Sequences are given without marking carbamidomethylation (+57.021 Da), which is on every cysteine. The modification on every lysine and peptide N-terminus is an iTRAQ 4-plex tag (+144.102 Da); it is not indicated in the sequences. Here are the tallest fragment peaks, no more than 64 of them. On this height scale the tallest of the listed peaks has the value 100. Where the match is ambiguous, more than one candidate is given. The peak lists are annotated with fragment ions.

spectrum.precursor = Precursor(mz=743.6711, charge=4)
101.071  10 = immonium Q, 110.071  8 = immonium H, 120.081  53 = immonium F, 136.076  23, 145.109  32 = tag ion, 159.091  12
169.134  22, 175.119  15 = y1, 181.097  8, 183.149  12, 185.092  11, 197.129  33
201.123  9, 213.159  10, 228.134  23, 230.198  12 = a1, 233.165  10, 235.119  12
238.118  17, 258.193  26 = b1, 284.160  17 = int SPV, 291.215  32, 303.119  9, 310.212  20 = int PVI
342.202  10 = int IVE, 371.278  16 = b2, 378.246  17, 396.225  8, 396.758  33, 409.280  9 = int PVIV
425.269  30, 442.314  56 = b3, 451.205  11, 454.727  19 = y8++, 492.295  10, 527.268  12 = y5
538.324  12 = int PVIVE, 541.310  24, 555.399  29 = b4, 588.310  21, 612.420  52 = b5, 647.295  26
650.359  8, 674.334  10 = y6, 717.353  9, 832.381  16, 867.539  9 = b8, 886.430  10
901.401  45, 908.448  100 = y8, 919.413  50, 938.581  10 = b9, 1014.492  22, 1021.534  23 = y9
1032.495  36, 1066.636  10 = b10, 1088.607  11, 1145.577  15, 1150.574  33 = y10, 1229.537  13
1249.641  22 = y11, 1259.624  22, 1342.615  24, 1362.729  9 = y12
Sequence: IIALGPTGAQFLSPVIVEIPHFASHGR
Probability correct: 99%
Could also be: none close
PTMs: only the fixed ones; Molecular formula: C136[13C]3H219N36[15N]O35; Theoretical neutral mass: 2970.6565 Da; Mass error: -0.4 ppm; Intensity explained: 47%; Protein's organism: Mus musculus; Neutral mass: 2970.655 Da; Order not fixed by the main ion series: P6-G8, F11-V15, P20-H21, A23-G26

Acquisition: Organism: Mus musculus. Recorded for this sample: material: sperm; itraq mix: Cmtm4 knockout and wild type. Digestion protease: trypsin. Analysis was carried out on Q Exactive.